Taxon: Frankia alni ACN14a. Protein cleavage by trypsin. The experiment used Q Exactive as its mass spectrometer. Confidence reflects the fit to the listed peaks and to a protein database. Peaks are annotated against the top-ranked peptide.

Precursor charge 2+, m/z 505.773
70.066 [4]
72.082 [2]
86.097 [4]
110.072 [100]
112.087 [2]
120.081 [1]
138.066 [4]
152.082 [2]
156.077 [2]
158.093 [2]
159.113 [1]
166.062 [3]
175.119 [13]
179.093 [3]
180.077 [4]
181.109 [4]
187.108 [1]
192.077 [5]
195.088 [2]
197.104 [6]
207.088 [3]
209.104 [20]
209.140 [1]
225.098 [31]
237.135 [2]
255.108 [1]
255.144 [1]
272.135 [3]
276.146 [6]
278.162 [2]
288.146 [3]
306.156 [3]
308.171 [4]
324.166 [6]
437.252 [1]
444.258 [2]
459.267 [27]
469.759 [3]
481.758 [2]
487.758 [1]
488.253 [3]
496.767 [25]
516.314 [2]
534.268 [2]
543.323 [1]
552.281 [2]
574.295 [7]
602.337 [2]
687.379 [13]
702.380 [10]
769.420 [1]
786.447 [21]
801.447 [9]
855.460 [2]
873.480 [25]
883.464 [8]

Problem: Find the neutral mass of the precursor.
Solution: 1009.531 Da, from (m/z − 1.00728) × 2.

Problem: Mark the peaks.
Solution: 175.119 = y1, 459.267 = y4, 574.295 = y5, 687.379 = y6, 786.447 = y7, 873.480 = y8, 225.098 = b2, 324.166 = b3, 437.252 = b4, 552.281 = b5, 158.093 = y1-NH3, 272.135 = y2-NH3, 769.420 = y7-NH3, 207.088 = b2-H2O, 306.156 = b3-H2O, 534.268 = b5-H2O, 197.104 = a2, 496.767 = precursor-H2O++, 159.113 = int(SV-CO), 187.108 = int(SV), 72.082 = V immonium, 86.097 = L/I immonium, 110.072 = H immonium, 112.087 = R-NH3 immonium

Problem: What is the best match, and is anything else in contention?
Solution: {"HSVIDGLNR": 0.99}

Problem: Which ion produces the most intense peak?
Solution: That's H immonium at m/z 110.072, in other words the immonium ion of histidine.

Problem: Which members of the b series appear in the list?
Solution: b2, b3, b4 and b5.

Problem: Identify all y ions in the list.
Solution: y1, y4, y5, y6, y7 and y8.

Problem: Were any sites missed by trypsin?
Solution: No missed cleavages.